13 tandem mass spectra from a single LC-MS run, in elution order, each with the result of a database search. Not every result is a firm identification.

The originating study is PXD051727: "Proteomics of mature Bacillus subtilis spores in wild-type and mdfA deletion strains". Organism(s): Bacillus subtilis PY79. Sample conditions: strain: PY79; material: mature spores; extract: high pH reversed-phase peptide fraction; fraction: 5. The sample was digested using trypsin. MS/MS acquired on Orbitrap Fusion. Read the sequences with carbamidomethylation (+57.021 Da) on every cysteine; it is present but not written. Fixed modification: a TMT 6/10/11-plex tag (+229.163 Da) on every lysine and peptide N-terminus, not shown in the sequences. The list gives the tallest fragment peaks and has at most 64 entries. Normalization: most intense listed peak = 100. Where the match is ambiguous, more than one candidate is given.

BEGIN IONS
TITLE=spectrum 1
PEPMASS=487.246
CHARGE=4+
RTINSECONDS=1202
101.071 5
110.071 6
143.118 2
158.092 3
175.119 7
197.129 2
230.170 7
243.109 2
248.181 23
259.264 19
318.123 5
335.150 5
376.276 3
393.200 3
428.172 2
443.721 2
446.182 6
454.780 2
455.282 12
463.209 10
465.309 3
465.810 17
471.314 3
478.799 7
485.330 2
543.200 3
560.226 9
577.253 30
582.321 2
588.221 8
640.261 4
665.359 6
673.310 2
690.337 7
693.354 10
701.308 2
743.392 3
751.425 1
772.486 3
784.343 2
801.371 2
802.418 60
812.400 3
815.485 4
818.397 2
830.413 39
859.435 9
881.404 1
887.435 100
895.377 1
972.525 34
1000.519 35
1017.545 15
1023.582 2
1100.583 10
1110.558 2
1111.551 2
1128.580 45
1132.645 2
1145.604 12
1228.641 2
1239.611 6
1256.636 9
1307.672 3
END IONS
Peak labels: 175.119 [y1], 335.150 [y2], 463.209 [y3], 577.253 [y4], 690.337 [y5], 818.397 [y6], 582.321 [b3], 693.354 [b4], 830.413 [b5], 887.435 [b6], 1000.519 [b7], 1128.580 [b8], 1256.636 [b9], 158.092 [y1-NH3], 318.123 [y2-NH3], 446.182 [y3-NH3], 560.226 [y4-NH3], 673.310 [y5-NH3], 801.371 [y6-NH3], 812.400 [b5-H2O], 1110.558 [b8-H2O], 1111.551 [b8-NH3], 1239.611 [b9-NH3], 665.359 [a4], 802.418 [a5], 859.435 [a6], 972.525 [a7], 1100.583 [a8], 1228.641 [a9], 243.109 [NQ internal], 101.071 [Q immonium], 110.071 [H immonium], 230.170 [tag ion]
Best match: HNTQ[-17.0265]HGLQQLNQCR
Probability: 0.70
Other possibilities: HN[-17.0265]TQHGLQQLNQCR, 0.05

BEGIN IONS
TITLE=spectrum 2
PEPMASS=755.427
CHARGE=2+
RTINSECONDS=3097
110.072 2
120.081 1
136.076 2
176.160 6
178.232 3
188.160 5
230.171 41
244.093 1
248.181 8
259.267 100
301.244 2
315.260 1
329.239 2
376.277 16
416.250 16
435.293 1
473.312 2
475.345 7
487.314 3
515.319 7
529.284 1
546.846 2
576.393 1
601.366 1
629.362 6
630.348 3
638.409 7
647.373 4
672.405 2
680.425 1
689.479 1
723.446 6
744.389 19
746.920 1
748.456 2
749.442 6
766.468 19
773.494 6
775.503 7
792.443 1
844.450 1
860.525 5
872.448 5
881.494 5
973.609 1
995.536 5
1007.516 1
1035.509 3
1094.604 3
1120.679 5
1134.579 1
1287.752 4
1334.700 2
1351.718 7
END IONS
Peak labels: 376.277 [y1], 475.345 [y2], 638.409 [y3], 766.468 [y4], 881.494 [y5], 995.536 [y6], 1094.604 [y7], 416.250 [b1], 515.319 [b2], 629.362 [b3], 744.389 [b4], 872.448 [b5], 1035.509 [b6], 1134.579 [b7], 748.456 [y4-H2O], 749.442 [y4-NH3], 601.366 [a3], 844.450 [a5], 1007.516 [a6], 746.920 [parent-NH3^2+], 136.076 [Y immonium], 230.171 [tag ion]
Best match: WVNN[+0.9840]QYVK
Probability: 0.99
Cleavages seen: 7 of 7

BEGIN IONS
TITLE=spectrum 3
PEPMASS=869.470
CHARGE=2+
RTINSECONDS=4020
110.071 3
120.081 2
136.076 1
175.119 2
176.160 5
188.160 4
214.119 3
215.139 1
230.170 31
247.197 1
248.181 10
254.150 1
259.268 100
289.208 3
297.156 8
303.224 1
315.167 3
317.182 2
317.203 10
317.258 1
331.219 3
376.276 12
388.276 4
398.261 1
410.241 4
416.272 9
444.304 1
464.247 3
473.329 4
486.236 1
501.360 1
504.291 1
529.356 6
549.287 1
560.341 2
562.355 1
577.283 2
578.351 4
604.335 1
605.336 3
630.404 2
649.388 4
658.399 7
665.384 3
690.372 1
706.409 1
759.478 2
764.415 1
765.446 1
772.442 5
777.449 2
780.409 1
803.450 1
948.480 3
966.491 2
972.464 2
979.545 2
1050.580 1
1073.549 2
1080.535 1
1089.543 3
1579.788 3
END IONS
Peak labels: 376.276 [y1], 578.351 [y2], 665.384 [y3], 780.409 [y4], 966.491 [y5], 1080.535 [y6], 317.203 [b1], 416.272 [b2], 529.356 [b3], 658.399 [b4], 772.442 [b5], 1073.549 [b7], 560.341 [y2-H2O], 948.480 [y5-H2O], 398.261 [b2-H2O], 289.208 [a1], 388.276 [a2], 501.360 [a3], 630.404 [a4], 230.170 [tag ion]
Best match: SVLENWDSW[+15.9949]K
Probability: 0.35
Other possibilities: SVLENW[+15.9949]DSWK, 0.35

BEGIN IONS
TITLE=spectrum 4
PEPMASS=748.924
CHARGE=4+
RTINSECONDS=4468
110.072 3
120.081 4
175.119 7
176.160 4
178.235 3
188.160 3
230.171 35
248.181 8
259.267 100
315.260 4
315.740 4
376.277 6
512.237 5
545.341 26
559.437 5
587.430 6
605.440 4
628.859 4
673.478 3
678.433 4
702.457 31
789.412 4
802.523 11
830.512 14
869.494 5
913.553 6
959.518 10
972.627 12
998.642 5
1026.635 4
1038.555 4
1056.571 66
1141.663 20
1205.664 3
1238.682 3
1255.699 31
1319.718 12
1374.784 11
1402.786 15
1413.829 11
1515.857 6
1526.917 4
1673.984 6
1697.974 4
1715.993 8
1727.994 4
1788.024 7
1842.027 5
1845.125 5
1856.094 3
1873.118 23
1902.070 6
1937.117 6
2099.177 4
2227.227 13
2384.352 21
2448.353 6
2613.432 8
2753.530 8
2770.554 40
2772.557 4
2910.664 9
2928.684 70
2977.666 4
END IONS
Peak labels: 175.119 [y1], 545.341 [y5], 789.412 [y7], 959.518 [y9], 1056.571 [y10], 1413.829 [y11], 1526.917 [y12], 1673.984 [y13], 1788.024 [y14], 1902.070 [y15], 587.430 [b1], 702.457 [b2], 1205.664 [b6], 1937.117 [b10], 2448.353 [b15], 1038.555 [y10-H2O], 2227.227 [y18-CH4SO], 1141.663 [b6-CH4SO], 1402.786 [b8-CH4SO], 1515.857 [b9-CH4SO], 1873.118 [b10-CH4SO], 2384.352 [b15-CH4SO], 559.437 [a1], 512.237 [PGLED internal], 120.081 [F immonium], 230.171 [tag ion]
Best match: KN[+0.9840]EM[+15.9949]INNFIKPGLEDLAVSR
Probability: 0.65
Other possibilities: KNEM[+15.9949]IN[+0.9840]NFIKPGLEDLAVSR, 0.30

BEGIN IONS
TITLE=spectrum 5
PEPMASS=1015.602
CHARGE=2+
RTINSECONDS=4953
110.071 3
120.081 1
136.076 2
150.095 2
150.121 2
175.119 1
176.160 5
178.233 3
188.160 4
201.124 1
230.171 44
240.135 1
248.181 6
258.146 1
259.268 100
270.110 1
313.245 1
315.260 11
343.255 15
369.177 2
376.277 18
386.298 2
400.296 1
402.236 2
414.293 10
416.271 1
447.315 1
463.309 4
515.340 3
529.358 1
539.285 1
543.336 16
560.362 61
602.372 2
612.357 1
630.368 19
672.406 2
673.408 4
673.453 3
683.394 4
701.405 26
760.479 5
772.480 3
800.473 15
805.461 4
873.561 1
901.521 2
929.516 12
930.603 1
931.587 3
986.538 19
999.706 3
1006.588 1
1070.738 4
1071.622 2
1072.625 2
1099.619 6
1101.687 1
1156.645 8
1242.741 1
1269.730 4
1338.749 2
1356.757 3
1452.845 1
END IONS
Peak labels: 376.277 [y1], 463.309 [y2], 560.362 [y3], 673.453 [y4], 760.479 [y5], 873.561 [y6], 343.255 [b1], 414.293 [b2], 543.336 [b3], 630.368 [b4], 701.405 [b5], 800.473 [b6], 929.516 [b7], 986.538 [b8], 1099.619 [b9], 1156.645 [b10], 1269.730 [b11], 1356.757 [b12], 612.357 [b4-H2O], 683.394 [b5-H2O], 1338.749 [b12-H2O], 315.260 [a1], 386.298 [a2], 515.340 [a3], 602.372 [a4], 673.408 [a5], 772.480 [a6], 901.521 [a7], 1071.622 [a9], 1006.588 [parent-NH3^2+], 201.124 [LS internal], 240.135 [SAV-H2O internal], 258.146 [SAV internal], 230.171 [tag ion], 1072.625 [a9 isotope]
Best match: IAESAVEGIGLSIPSK at M+1
Probability: 0.99
Cleavages seen: 15 of 15

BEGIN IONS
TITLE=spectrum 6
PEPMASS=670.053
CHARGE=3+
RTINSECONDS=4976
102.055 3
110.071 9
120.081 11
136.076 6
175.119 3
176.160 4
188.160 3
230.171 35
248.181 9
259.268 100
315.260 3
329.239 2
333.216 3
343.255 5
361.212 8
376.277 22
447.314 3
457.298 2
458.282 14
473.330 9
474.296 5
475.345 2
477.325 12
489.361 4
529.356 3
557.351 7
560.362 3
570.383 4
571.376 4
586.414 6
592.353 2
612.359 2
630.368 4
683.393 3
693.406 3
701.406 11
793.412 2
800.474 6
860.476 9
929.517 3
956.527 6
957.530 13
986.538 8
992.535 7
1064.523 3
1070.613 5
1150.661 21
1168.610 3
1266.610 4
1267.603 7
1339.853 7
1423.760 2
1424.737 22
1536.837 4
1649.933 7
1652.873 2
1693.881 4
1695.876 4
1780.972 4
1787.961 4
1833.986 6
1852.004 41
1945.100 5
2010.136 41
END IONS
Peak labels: 376.277 [y1], 477.325 [y2], 592.353 [y3], 693.406 [y4], 329.239 [b1], 457.298 [b2], 570.383 [b3], 956.527 [b7], 120.081 [F immonium], 230.171 [tag ion]
Best match: VQLVGDDLFVTN[+0.9840]TK
Probability: 0.55

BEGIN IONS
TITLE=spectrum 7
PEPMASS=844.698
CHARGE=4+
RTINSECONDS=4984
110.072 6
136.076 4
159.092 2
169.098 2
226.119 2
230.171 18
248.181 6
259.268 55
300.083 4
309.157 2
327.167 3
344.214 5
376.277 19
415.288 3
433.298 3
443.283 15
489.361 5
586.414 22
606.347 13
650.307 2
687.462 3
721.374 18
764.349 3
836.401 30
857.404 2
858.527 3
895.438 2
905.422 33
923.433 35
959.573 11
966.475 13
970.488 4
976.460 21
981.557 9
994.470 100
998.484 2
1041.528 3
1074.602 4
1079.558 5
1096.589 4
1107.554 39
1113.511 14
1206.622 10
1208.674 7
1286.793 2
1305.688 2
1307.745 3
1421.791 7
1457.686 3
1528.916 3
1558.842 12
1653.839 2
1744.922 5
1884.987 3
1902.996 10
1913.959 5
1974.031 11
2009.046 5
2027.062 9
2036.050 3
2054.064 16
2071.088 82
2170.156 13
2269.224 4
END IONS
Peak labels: none made
Best match: no reliable match

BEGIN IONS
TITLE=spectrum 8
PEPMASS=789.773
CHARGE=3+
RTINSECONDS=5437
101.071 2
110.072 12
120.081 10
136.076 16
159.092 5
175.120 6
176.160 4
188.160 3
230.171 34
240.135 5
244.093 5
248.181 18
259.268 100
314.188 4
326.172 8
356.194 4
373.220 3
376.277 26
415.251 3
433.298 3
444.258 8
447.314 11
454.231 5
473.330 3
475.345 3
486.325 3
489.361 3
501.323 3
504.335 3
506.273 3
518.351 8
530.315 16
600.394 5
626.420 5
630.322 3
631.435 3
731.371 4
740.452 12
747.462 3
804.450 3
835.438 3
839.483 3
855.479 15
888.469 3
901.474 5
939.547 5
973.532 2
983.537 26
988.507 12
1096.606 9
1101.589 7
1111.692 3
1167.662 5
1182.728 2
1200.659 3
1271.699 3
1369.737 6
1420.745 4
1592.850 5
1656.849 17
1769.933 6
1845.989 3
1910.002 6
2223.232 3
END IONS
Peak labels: none made
Best match: not identified

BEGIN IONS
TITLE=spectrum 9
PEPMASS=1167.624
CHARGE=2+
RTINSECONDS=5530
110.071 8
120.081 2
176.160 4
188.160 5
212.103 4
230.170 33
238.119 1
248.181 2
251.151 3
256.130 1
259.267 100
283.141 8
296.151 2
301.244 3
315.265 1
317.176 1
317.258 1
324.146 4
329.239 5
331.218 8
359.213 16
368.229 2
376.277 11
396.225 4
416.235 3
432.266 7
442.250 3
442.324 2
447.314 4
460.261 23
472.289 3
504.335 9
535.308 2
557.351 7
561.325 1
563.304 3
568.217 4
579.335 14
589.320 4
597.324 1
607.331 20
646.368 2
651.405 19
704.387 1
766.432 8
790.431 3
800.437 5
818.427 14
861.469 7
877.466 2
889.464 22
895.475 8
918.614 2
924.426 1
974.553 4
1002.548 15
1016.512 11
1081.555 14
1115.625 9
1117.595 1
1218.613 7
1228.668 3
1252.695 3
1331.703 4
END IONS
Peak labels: 376.277 [y1], 447.314 [y2], 504.335 [y3], 651.405 [y4], 766.432 [y5], 895.475 [y6], 1081.555 [y7], 1218.613 [y8], 1331.703 [y9], 359.213 [b1], 460.261 [b2], 607.331 [b3], 704.387 [b4], 818.427 [b5], 889.464 [b6], 1002.548 [b7], 1115.625 [b8], 1252.695 [b9], 877.466 [y6-H2O], 442.250 [b2-H2O], 589.320 [b3-H2O], 331.218 [a1], 432.266 [a2], 579.335 [a3], 790.431 [a5], 861.469 [a6], 974.553 [a7], 212.103 [PN internal], 251.151 [LH internal], 283.141 [PNA internal], 296.151 [HW-CO internal], 324.146 [HW internal], 396.225 [PNAL internal], 568.217 [HWED internal], 646.368 [PNALLH internal], 110.071 [H immonium], 120.081 [F immonium], 230.170 [tag ion]
Best match: ETFPNALLHWEDFGAK at M+1
Probability: 0.99
Cleavages seen: 15 of 15

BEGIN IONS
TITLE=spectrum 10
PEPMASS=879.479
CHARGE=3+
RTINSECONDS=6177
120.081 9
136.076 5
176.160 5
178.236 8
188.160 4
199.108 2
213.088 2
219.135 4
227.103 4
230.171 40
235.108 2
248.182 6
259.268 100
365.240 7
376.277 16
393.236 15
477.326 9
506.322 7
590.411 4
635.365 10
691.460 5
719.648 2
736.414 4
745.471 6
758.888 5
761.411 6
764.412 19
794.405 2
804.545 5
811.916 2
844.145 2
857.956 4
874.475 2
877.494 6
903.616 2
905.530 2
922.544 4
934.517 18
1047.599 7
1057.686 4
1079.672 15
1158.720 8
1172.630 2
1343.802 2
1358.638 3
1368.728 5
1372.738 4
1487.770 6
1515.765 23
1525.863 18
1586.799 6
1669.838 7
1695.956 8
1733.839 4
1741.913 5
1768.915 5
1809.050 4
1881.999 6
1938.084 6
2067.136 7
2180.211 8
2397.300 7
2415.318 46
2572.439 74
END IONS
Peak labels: 376.277 [y1], 477.326 [y2], 590.411 [y3], 691.460 [y4], 804.545 [y5], 903.616 [y6], 393.236 [b1], 506.322 [b2], 635.365 [b3], 764.412 [b4], 877.494 [b5], 934.517 [b6], 1047.599 [b7], 1515.765 [b11], 1586.799 [b12], 1733.839 [b13], 1057.686 [y8-CH4SO], 1525.863 [y12-CH4SO], 1695.956 [y14-CH4SO], 1809.050 [y15-CH4SO], 1938.084 [y16-CH4SO], 2067.136 [y17-CH4SO], 2180.211 [y18-CH4SO], 1669.838 [b13-CH4SO], 1768.915 [b14-CH4SO], 1881.999 [b15-CH4SO], 365.240 [a1], 736.414 [a4], 1487.770 [a11], 136.076 [Y immonium], 230.171 [tag ion]
Best match: YIEELGLPAYDAM[+15.9949]VLTLTK plus a sodium ion in place of a proton (+21.982 Da), site not determined
Probability: 0.90

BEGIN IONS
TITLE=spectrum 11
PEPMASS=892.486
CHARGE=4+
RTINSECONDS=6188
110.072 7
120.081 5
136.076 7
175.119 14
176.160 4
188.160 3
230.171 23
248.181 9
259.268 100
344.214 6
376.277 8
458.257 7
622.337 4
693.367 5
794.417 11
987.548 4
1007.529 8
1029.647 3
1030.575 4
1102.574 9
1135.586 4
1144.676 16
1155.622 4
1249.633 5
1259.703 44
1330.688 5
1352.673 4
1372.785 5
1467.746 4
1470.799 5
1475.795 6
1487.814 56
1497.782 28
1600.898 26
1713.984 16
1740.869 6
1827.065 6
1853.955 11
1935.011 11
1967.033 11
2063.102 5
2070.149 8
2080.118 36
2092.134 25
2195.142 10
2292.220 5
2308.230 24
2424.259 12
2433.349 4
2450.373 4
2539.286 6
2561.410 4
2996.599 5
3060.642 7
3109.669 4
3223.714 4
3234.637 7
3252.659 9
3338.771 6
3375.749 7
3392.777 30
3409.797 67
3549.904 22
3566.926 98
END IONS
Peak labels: 175.119 [y1], 622.337 [y5], 693.367 [y6], 794.417 [y7], 1007.529 [y9], 1135.586 [y10], 1249.633 [y11], 1475.795 [y13], 1740.869 [y16], 1853.955 [y17], 1967.033 [y18], 2080.118 [y19], 2195.142 [y20], 2308.230 [y21], 2996.599 [y25], 3109.669 [y26], 3223.714 [y27], 344.214 [b1], 458.257 [b2], 1029.647 [b5], 1144.676 [b6], 1259.703 [b7], 1372.785 [b8], 1487.814 [b9], 1600.898 [b10], 1713.984 [b11], 1827.065 [b12], 2092.134 [b15], 2063.102 [y19-NH3], 1470.799 [b9-NH3], 3566.926 [parent], 136.076 [Y immonium], 230.171 [tag ion]
Best match: NNLTKDDIDLLLAGDLLNQNVTANYVAR, carrying a sodium ion in place of a proton (+21.982 Da) at an undetermined site
Probability: 0.90

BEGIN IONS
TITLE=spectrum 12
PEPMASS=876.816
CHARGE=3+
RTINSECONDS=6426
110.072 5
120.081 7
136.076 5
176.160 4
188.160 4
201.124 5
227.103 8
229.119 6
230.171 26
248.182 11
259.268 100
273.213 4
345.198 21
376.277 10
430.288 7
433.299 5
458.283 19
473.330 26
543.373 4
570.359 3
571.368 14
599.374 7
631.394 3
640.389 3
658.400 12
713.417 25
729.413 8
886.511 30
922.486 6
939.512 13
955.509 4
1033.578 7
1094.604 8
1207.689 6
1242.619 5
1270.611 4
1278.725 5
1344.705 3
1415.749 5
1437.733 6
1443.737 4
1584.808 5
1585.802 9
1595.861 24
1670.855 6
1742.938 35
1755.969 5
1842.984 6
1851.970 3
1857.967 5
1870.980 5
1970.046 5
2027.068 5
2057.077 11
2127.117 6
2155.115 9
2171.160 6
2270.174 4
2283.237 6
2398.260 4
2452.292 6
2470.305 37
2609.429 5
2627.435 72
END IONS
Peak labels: none made
Best match: no confident match

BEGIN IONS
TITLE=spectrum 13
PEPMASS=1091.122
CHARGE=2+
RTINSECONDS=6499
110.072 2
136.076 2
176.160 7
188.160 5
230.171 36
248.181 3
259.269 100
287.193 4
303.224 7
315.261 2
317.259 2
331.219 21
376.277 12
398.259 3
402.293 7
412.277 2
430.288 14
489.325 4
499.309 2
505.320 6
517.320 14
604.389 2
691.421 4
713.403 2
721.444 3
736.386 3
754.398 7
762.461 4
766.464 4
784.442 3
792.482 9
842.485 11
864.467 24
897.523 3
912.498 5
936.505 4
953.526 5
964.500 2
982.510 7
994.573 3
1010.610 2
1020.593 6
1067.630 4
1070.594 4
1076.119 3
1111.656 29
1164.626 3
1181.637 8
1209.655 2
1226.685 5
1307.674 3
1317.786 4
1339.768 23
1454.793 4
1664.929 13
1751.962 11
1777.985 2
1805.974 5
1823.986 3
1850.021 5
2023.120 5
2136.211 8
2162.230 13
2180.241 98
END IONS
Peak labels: none made
Best match: no confident match